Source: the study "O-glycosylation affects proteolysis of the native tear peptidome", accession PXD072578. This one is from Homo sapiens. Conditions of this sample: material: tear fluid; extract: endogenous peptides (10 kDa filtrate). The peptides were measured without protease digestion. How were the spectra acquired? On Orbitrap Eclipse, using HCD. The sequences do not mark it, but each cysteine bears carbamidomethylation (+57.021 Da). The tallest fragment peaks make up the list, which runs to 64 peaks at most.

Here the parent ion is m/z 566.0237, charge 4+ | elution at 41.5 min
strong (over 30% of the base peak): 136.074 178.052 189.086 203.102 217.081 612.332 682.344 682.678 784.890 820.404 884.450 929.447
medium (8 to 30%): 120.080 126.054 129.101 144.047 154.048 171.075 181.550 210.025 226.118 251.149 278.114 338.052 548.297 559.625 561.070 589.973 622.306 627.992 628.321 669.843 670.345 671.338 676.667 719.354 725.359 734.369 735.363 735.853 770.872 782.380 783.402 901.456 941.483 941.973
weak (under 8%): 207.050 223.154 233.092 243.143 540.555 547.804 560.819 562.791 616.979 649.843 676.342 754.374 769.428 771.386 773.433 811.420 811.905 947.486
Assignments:
ion	m/z
y8++	547.804
y9++	612.332
y10++	669.843
y11++	734.369
y12++	784.890
y13++	820.404
y14++	884.450
y14+++	589.973
y15++	941.483
y15+++	627.992
y16+++	682.344
y17+++	725.359
b2	217.081
y13-NH3++	811.905
a2	189.086
imm(Y)	136.074
y15+++ 13C	628.321
y10++ 13C	670.345
y16+++ 13C	682.678
First choice: SEYNKATEDEYYRRPLQV (99%)
PTMs: none
Calculated monoisotopic mass: 2260.0760 Da
Precursor mass error: -4.6 ppm
Bond coverage: 10 of 17
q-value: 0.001
Protein: Cystatin-S (CST4, P01036)
Position in protein: 53-70
Precursor neutral mass: 2260.066 Da
Order not fixed by the main ion series: Y11-V18